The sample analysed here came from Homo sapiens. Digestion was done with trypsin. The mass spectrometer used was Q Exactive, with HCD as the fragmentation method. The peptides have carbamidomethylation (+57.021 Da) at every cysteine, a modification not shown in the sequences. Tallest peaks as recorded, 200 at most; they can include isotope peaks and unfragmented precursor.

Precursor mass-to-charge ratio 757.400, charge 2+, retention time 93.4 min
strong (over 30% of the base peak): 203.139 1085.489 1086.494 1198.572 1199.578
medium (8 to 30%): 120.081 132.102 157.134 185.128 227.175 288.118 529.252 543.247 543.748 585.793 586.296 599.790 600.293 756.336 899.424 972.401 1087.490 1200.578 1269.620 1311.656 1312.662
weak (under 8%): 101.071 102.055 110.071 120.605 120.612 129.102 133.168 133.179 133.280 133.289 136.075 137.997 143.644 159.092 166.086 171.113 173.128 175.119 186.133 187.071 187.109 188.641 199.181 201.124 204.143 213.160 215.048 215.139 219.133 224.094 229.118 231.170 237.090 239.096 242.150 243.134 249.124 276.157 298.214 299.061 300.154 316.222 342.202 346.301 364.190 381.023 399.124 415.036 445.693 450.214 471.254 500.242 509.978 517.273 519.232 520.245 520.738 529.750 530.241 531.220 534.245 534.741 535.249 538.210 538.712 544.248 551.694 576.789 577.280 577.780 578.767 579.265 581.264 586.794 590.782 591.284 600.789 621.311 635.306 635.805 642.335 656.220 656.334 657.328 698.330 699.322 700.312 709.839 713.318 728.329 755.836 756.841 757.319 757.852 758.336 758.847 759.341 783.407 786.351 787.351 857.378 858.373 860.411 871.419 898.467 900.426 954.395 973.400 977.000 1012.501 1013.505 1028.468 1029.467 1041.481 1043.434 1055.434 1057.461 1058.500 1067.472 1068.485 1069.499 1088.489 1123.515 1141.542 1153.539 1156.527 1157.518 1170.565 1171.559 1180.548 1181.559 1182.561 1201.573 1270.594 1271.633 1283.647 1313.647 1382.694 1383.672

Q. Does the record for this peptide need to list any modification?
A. Modifications to report: none.

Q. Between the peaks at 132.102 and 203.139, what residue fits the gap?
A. The step is 71.037; alanine (A) has residue mass 71.037 and matches it.

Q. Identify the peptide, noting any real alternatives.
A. {"GELSGHFEDLLLAI": "very strong"}

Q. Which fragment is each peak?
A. 132.102 is y(1) | 203.139 is y(2) | 316.222 is y(3) | 187.071 is b(2) | 300.154 is b(3) | 581.264 is b(6) | 728.329 is b(7) | 857.378 is b(8) | 972.401 is b(9) | 1085.489 is b(10) | 543.247 is b(10)++ | 1198.572 is b(11) | 599.790 is b(11)++ | 1311.656 is b(12) | 656.334 is b(12)++ | 1382.694 is b(13) | 185.128 is y(2)-H2O | 298.214 is y(3)-H2O | 954.395 is b(9)-H2O | 1067.472 is b(10)-H2O | 534.245 is b(10)-H2O++ | 590.782 is b(11)-H2O++ | 173.128 is int(LS-CO) | 199.181 is int(LL-CO) | 201.124 is int(LS) | 215.139 is int(EL-CO) | 227.175 is int(LL) | 229.118 is int(DL) | 243.134 is int(EL) | 342.202 is int(DLL) | 102.055 is immonium E | 110.071 is immonium H | 120.081 is immonium F | 186.133 is y(2)-H2O 13C | 204.143 is y(2) 13C | 534.741 is b(10)-H2O++ 13C | 543.748 is b(10)++ 13C | 544.248 is b(10)++ 13C2 | 591.284 is b(11)-H2O++ 13C | 600.293 is b(11)++ 13C | 973.400 is b(9) 13C | 1068.485 is b(10)-H2O 13C | 1086.494 is b(10) 13C | 1087.490 is b(10) 13C2 | 1088.489 is b(10) 13C3 | 1199.578 is b(11) 13C | 1200.578 is b(11) 13C2 | 1201.573 is b(11) 13C3 | 1312.662 is b(12) 13C

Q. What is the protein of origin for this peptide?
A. Annexin A3 (ANXA3, P12429), residues 230 to 243.

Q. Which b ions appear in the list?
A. b2, b3, b6, b7, b8, b9, b10, b11, b12 and b13.